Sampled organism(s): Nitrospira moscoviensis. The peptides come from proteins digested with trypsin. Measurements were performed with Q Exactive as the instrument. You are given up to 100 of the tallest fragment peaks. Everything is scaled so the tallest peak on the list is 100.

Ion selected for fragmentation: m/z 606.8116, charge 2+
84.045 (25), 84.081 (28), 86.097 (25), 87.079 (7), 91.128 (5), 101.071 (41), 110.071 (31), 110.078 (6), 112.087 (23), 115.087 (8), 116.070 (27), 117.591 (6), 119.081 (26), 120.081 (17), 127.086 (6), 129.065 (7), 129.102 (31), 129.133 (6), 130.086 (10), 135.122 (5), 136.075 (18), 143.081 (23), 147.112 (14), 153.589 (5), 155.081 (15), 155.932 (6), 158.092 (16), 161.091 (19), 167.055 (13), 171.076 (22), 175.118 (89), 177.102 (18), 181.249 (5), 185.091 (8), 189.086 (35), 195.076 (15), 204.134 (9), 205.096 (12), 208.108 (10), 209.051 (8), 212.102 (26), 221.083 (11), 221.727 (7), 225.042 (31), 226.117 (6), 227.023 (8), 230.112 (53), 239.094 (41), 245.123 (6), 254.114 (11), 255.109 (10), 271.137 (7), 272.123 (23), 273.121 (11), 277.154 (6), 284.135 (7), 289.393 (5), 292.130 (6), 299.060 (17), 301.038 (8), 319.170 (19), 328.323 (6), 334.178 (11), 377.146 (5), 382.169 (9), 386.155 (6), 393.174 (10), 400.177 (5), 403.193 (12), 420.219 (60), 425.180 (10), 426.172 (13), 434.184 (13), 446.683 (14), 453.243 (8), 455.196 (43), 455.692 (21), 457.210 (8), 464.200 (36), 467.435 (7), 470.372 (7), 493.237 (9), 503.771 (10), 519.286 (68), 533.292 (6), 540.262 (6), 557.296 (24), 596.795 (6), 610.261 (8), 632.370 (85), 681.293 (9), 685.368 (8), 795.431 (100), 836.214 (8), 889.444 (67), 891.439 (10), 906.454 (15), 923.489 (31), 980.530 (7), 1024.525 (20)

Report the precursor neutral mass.
It comes to 1211.609 Da, via (m/z − 1.00728) × 2.

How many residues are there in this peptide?
11 residues.

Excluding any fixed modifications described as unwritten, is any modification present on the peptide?
None.

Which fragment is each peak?
y7 at 795.431 | y1 at 175.118 | y6 at 632.370 | y5 at 519.286 | y4 at 420.219 | Imm-Q at 101.071 | b2 at 189.086 | y8 at 923.489 | Imm-L/I at 86.097 | Imm-Q-NH3 at 84.045 | b3-H2O at 272.123 | Imm-R-NH3 at 112.087 | b2-H2O at 171.076 | y3 at 319.170 | a2 at 161.091 | Imm-Y at 136.075 | y1-NH3 at 158.092 | y8-NH3 at 906.454 | y4-NH3 at 403.193 | int. TQY at 393.174 | y9-H2O++ at 503.771 | y8-H2O++ at 453.243 | y2-NH3 at 245.123 | b4-H2O at 400.177

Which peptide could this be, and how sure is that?
STTQYLVTGSR
Assignment confidence: very high
Close rivals: none in contention

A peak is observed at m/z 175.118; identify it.
The peak at m/z 175.118 is y1: the last residue (R), charge 1+.

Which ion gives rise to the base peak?
m/z 795.431 is due to y7, that is, the last 7 residues (YLVTGSR), charge 1+.

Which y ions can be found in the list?
y1, y3, y4, y5, y6, y7 and y8.

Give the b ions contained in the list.
b2.